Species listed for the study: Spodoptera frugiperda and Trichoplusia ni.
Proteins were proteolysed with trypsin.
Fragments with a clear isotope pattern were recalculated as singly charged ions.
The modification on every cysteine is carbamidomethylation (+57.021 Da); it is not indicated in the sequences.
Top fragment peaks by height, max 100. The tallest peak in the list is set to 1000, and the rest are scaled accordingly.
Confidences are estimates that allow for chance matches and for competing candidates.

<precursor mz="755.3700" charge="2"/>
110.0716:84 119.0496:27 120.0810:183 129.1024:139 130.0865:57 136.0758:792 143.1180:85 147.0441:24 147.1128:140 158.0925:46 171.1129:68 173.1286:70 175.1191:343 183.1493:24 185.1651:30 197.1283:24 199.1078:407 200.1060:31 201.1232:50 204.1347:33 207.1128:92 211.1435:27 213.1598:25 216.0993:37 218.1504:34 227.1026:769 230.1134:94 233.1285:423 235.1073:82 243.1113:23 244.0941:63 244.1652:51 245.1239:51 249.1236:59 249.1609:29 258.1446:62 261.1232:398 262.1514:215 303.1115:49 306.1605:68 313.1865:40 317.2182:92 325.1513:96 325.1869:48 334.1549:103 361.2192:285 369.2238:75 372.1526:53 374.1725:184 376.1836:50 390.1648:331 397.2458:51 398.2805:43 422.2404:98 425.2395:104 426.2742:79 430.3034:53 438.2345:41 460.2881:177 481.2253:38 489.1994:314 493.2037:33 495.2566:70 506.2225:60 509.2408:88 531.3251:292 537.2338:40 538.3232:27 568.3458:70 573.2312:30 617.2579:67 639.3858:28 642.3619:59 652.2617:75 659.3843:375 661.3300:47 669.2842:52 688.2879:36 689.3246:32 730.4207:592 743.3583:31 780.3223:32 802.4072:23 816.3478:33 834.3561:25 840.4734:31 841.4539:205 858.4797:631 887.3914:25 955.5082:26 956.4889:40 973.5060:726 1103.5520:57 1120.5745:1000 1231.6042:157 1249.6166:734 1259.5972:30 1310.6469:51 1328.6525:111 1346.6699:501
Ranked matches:
1) YPEFDQAQAVVSR [99%]
Modifications: none; Theoretical neutral mass: 1508.7260 Da; Precursor error: -0.3 ppm; Intensity explained: 78%; Order not shown by the fragments: none
Marked peaks: F immonium (120.0810); Y immonium (136.0758); int. AV-CO (143.1180); y1-NH3 (158.0925); int. AV (171.1129); y1 (175.1191); int. PE-CO (199.1078); int. DQ-CO (216.0993); int. PE (227.1026); a2 (233.1285); b2-H2O (243.1113); int. DQ (244.0941); y2-NH3 (245.1239); b2 (261.1232); y2 (262.1514); y3 (361.2192); b3-H2O (372.1526); int. PEF (374.1725); b3 (390.1648); y4 (460.2881); int. PEFD (489.1994); a4 (509.2408); y5 (531.3251); b4 (537.2338); int. PEFDQ (617.2579); y6-NH3 (642.3619); b5 (652.2617); y6 (659.3843); y7 (730.4207); b6 (780.3223); y8-H2O (840.4734); y8-NH3 (841.4539); y8 (858.4797); y9 (973.5060); y10-NH3 (1103.5520); y10 (1120.5745); y11-H2O (1231.6042); y11 (1249.6166); y12-H2O (1328.6525); y12 (1346.6699)